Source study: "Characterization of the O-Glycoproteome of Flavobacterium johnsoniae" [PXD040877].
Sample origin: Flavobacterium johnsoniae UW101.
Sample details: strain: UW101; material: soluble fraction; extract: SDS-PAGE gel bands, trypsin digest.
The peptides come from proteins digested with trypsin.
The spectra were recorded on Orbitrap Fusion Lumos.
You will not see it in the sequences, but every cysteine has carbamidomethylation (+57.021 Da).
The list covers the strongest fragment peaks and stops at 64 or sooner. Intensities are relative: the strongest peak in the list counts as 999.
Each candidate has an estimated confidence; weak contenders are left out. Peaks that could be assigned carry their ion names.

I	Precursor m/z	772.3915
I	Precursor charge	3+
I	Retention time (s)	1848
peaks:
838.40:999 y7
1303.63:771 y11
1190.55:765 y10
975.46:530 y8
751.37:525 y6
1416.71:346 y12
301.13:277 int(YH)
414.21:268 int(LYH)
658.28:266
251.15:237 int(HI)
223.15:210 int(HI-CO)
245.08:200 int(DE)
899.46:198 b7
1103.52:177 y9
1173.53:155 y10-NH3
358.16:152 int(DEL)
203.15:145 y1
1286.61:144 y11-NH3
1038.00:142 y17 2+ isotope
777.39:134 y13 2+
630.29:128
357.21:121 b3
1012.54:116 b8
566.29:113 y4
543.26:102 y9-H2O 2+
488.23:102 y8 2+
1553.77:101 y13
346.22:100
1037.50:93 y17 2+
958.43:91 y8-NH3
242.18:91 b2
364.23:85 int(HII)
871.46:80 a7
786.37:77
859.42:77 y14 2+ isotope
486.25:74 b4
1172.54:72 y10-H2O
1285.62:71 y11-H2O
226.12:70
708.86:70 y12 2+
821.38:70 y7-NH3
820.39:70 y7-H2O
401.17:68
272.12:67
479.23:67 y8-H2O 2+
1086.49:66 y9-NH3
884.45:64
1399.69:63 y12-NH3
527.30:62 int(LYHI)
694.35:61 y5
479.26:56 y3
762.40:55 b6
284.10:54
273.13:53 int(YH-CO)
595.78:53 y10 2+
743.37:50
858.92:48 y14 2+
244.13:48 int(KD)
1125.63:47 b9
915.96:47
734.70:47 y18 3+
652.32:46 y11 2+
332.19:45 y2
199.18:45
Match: LKDELYHIISQHSGQSFER(+28.03) (prob. 90%)
Modified residues: dimethylation on R19
Calculated monoisotopic mass: 2314.1706 Da
Precursor error: -7.7 ppm
Protein match: ATP-dependent Clp protease proteolytic subunit (clpP, A5FJ87)
Residues: 177-195
Stretches of unproven order: none